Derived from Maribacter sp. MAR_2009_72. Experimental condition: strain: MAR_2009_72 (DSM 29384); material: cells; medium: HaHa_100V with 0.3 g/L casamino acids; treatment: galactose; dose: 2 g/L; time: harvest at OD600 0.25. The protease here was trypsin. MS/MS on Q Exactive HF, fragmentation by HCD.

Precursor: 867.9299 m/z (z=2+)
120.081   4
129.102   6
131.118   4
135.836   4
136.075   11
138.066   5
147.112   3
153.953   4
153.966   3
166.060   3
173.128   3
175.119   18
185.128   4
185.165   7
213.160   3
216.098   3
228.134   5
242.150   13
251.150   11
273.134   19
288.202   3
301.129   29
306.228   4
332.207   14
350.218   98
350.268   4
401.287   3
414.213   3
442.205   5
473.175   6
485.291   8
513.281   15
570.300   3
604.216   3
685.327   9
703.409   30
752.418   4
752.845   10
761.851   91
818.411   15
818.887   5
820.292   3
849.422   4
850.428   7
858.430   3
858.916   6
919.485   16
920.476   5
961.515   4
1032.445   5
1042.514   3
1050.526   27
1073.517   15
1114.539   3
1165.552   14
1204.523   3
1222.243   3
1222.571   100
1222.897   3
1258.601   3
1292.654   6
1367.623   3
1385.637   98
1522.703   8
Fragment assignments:
175.119,y1 +R
288.202,y2 +I
401.287,y3 +L
703.409,y6 +STN
919.485,y8 +TD
1050.526,y9 +M
1165.552,y10 +D
1222.571,y11 +G
1385.637,y12 +Y
1522.703,y13 +H
761.851,y13²⁺
213.160,b2 +VL
350.218,b3 +H
513.281,b4 +Y
570.300,b5 +G
685.327,b6 +D
1032.445,b9 +MTD
1367.623,y12-H2O
752.845,y13-H2O²⁺
332.207,b3-H2O
185.165,a2
858.916,precursor-H2O²⁺
216.098,TN internal
228.134,NL internal
251.150,LH internal
273.134,HY-CO internal
301.129,HY internal
414.213,LHY internal
473.175,HYGD internal
136.075,immonium Y
Putative IDs:
1) VLHYGDMTDSTNLIR, near certain, 99%
PTMs: none
Molecular formula: C74H119N21O25S
Calculated mass: 1733.8407 Da
Precursor mass error: +2.6 ppm
Backbone bonds with an ion: 10 of 14
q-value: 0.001
Neutral mass: 1733.845 Da
Specificity: one end was not made by the enzyme
Residues whose order the peaks leave open: V1-L2, T8-D9, S10-N12